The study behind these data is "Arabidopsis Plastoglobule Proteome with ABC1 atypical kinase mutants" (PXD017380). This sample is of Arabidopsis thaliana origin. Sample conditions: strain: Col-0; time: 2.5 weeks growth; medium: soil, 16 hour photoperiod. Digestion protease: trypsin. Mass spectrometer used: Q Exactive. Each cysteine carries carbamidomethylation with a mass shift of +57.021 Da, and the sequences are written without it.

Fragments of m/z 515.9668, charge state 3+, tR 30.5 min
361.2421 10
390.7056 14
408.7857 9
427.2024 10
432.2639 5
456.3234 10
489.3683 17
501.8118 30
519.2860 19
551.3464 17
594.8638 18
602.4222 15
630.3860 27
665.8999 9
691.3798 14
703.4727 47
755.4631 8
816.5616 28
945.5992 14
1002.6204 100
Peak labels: 361.2421 y3; 408.7857 y7^2; 501.8118 y9^2; 551.3464 y10^2; 594.8638 y11^2; 602.4222 y5; 630.3860 y12^2; 665.8999 y13^2; 691.3798 b14-H2O^2; 703.4727 y6; 816.5616 y7; 945.5992 y8; 1002.6204 y9
Possible peptides:
1. NTAASVGEITLKITK, 99%
Modifications: none | Formula: C67H120N18O23 | Theoretical neutral mass: 1544.8774 Da | Mass error: +0.8 ppm | Share of listed intensity explained: 80% | Bonds covered: 10 of 14 | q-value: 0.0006 | Neutral mass: 1544.879 Da